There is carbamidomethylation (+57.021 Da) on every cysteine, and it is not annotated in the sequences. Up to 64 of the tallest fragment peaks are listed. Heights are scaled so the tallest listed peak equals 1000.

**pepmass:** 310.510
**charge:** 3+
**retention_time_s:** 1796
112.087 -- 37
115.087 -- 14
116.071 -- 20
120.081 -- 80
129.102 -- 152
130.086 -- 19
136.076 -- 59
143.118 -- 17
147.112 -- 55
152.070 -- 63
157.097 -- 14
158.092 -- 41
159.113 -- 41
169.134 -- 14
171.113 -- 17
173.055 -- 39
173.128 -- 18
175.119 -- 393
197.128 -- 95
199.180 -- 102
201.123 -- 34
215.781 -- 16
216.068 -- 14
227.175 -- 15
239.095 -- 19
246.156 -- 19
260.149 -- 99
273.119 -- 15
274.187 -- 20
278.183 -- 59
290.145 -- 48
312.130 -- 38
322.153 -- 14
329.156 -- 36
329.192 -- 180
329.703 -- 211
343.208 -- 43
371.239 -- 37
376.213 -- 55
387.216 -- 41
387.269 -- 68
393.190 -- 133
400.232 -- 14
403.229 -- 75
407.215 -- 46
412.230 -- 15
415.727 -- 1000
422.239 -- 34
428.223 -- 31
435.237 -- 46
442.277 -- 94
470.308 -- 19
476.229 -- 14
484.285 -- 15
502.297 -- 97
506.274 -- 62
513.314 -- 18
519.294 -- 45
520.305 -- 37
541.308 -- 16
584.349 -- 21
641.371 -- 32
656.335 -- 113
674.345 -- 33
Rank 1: VGDRVIDR (99%)
Modifications: none
Theoretical neutral mass: 928.5090 Da
Intensity explained: 53%
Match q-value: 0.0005
Protein match: Hemicentin-1 (HMCN1, A0A2B4SKM3)
Position in protein: 627-634
Order not fixed by the main ion series: none
Assignments:
175.119,y1
290.145,y2
403.229,y3
502.297,y4
329.703,y5++
387.216,y6++
415.727,y7++
157.097,b2
428.223,b4
158.092,y1-NH3
273.119,y2-NH3
484.285,y4-H2O
641.371,y5-NH3
407.215,y7-NH3++
129.102,a2
400.232,a4
173.055,int GD
329.156,int GDR
112.087,immonium R-NH3

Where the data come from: Protease for the digest: trypsin. Spectrometer: Q Exactive HF.